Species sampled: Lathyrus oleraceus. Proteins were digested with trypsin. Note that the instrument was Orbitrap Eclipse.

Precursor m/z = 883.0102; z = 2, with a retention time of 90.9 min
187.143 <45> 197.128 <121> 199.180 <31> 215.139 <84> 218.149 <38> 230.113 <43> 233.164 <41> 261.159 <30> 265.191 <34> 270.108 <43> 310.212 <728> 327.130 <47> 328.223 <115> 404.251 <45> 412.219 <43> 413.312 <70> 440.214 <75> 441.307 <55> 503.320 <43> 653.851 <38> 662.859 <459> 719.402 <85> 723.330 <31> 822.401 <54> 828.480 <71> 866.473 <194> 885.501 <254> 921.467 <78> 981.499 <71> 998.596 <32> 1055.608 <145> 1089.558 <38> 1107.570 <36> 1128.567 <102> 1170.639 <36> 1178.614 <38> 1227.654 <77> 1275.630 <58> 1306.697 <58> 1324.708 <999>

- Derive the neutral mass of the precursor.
  The neutral mass is 1764.006 Da, from (m/z − 1.00728) × 2.

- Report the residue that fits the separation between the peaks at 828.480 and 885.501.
  That is a gap of 57.021, so it matches glycine (G) (residue mass 57.021).

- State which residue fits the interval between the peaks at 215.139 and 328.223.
  Difference 113.084, in line with leucine or isoleucine (L/I) (residue mass 113.084).

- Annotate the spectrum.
  187.143 [a(2)]; 197.128 [b(2)-H2O]; 215.139 [b(2)]; 218.149 [y(2)]; 270.108 [PGD internal]; 310.212 [b(3)-H2O]; 327.130 [PGDG internal]; 328.223 [b(3)]; 404.251 [y(4)]; 413.312 [a(4)]; 440.214 [PGDGI internal]; 441.307 [b(4)]; 503.320 [y(5)]; 653.851 [y(14)-H2O(2+)]; 662.859 [y(14)(2+)]; 719.402 [y(15)(2+)]; 828.480 [y(8)]; 885.501 [y(9)]; 998.596 [y(10)]; 1055.608 [y(11)]; 1170.639 [y(12)]; 1227.654 [y(13)]; 1306.697 [y(14)-H2O]; 1324.708 [y(14)]

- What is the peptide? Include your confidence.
  ITLLPGDGIGPEVVSVAK
ID confidence: 0.99